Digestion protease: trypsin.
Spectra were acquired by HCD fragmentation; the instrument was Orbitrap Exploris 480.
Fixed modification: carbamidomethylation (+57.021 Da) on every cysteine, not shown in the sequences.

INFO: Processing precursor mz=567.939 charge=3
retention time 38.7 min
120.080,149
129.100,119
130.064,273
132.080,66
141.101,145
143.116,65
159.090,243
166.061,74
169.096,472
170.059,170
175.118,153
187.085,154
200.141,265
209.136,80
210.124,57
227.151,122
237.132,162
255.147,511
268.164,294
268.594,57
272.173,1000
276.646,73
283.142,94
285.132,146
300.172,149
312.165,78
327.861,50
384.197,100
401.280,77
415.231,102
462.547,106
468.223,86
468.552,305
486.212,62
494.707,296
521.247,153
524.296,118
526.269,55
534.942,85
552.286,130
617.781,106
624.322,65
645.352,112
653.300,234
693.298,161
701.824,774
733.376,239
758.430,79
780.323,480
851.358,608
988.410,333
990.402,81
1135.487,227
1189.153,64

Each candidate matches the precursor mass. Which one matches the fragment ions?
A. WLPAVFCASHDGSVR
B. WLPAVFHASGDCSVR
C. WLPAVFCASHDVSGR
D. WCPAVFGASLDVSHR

Final answer: B, WLPAVFHASGDCSVR. Compare the matched b and y ions: 8 for A, 12 for B, 8 for C and 1 for D.

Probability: 0.90
Marked peaks: 272.173 -> a2, 701.824 -> y13^2+, 851.358 -> y8, 780.323 -> y7, 169.096 -> int. PA, 988.410 -> y9, 494.707 -> y9^2+, 268.164 -> int. PAV, 159.090 -> Imm-W, 653.300 -> y12^2+, 1135.487 -> y10, 693.298 -> y6, 521.247 -> y4, 175.118 -> y1, 120.080 -> Imm-F, 300.172 -> b2, 285.132 -> int. FH, 141.101 -> int. PA-28, 552.286 -> int. PAVFH, 617.781 -> y11^2+, 415.231 -> int. PAVF, 384.197 -> int. VFH, 468.223 -> y13^3+